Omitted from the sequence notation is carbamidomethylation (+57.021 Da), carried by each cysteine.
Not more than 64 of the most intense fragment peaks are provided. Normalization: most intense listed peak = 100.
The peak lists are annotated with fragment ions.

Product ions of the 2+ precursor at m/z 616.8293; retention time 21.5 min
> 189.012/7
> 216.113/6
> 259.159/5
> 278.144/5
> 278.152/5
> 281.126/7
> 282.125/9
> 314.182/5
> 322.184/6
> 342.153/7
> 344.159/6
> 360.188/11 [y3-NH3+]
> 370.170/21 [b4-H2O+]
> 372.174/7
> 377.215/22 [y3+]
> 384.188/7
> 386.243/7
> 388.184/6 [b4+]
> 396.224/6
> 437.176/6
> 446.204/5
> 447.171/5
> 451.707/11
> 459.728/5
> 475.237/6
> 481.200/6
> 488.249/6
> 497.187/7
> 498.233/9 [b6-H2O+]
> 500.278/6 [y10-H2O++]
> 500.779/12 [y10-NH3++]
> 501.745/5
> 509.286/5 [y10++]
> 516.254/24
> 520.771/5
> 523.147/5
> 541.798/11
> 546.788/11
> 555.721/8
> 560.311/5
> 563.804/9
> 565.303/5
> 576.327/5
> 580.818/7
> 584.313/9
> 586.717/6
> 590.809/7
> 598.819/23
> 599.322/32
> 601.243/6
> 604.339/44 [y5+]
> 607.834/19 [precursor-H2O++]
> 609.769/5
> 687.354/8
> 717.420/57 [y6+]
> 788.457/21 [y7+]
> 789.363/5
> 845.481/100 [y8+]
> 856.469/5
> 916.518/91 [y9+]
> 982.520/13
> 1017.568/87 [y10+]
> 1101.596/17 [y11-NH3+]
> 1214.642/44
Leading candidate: NTTAGAINITTR
Reliability: very strong
Lower-ranked matches: none close
Modified residues: none; Chemical formula: C50H89N17O19; Calculated mass: 1231.6521 Da; Explained intensity: 56%; Cleavages seen: 7 of 11; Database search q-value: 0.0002; Order taken from the database: N1-T2, N8-I9, T10-R12

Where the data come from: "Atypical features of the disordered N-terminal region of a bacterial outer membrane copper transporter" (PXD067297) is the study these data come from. The material is from Caulobacter vibrioides NA1000. Conditions of this sample: strain: NA1000; medium: PYE. Proteolytic enzyme: trypsin. Instrument: timsTOF Pro.